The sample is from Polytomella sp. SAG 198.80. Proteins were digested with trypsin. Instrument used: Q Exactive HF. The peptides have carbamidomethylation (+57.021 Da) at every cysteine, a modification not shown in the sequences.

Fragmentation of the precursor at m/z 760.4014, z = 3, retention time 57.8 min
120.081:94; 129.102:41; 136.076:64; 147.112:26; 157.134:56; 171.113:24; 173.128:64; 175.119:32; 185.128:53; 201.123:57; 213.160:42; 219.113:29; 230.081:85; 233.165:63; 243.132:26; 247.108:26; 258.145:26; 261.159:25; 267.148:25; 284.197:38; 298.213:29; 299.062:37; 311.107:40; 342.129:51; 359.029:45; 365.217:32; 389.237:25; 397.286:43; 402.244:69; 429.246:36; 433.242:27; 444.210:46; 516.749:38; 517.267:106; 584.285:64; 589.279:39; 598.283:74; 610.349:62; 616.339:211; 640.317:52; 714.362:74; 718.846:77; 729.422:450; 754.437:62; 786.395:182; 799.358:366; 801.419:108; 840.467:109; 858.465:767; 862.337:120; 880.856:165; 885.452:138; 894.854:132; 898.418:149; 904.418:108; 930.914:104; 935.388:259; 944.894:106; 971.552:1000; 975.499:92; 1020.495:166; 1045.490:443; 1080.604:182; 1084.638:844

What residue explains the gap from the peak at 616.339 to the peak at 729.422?
The gap comes to 113.083. The residue that fits is leucine or isoleucine (L/I), residue mass 113.084.

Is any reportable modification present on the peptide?
Yes (oxidation on M2).

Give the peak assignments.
[(175.12, "y1"), (402.24, "y3"), (517.27, "y4"), (616.34, "y5"), (729.42, "y6"), (365.22, "y6++"), (858.47, "y7"), (971.55, "y8"), (1084.64, "y9"), (311.11, "b2"), (598.28, "b10++"), (840.47, "y7-H2O"), (754.44, "y13-H2O++"), (247.11, "b2-CH4SO"), (589.28, "b10-H2O++"), (213.16, "int. VL"), (243.13, "int. LE"), (258.15, "int. KE"), (444.21, "int. ADKE"), (136.08, "Y immonium")]

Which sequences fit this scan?
1) YM(ox)ADKEVDKVLLELVDNIR (prob. 0.99)

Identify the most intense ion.
The identity of the m/z 971.552 peak is y8: the last 8 residues (LELVDNIR), charge 1+.

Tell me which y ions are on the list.
y1, y3, y4, y5, y6, y7, y8 and y9.

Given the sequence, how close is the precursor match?
The theoretical m/z is 760.4032, which gives an error of -2.4 ppm.